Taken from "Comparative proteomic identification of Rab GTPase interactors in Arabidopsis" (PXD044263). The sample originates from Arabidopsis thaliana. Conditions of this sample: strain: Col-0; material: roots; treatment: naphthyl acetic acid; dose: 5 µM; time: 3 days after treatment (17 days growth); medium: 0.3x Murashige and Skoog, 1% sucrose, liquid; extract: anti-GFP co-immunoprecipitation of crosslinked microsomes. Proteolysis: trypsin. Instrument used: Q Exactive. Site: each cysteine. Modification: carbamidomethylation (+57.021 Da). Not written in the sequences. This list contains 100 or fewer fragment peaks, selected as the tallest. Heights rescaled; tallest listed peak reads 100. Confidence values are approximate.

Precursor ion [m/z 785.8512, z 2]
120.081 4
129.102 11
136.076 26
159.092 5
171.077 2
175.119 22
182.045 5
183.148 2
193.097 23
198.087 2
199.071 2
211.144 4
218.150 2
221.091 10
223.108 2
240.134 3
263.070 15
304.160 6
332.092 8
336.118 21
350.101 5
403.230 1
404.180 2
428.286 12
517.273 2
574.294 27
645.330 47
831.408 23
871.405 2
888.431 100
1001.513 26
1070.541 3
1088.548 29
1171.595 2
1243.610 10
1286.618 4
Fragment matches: 175.12 -> y1 +R, 304.16 -> y2 +E, 403.23 -> y3 +V, 517.27 -> y4 +N, 574.29 -> y5 +G, 645.33 -> y6 +A, 831.41 -> y7 +W, 888.43 -> y8 +G, 1001.51 -> y9 +L, 1088.55 -> y10 +S, 221.09 -> b2 +GY, 336.12 -> b3 +D, 871.41 -> y8-NH3, 1070.54 -> y10-H2O, 1286.62 -> y12-CH4SO, 193.10 -> a2, 263.07 -> internal DM(ox), 332.09 -> internal DM(ox)S-H2O, 350.10 -> internal DM(ox)S, 136.08 -> imm. Y, 159.09 -> imm. W
Sequences that fit:
1) GYDM(ox)SLGWAGNVER [almost certain, 99%]
PTMs: oxidation on M4; Theoretical neutral mass: 1569.6882 Da; Precursor error: -0.2 ppm; Bond coverage: 12 of 13; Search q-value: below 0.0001; From protein: Protein PLANT CADMIUM RESISTANCE 2 (PCR2, Q9LQU4); Measured neutral mass: 1569.688 Da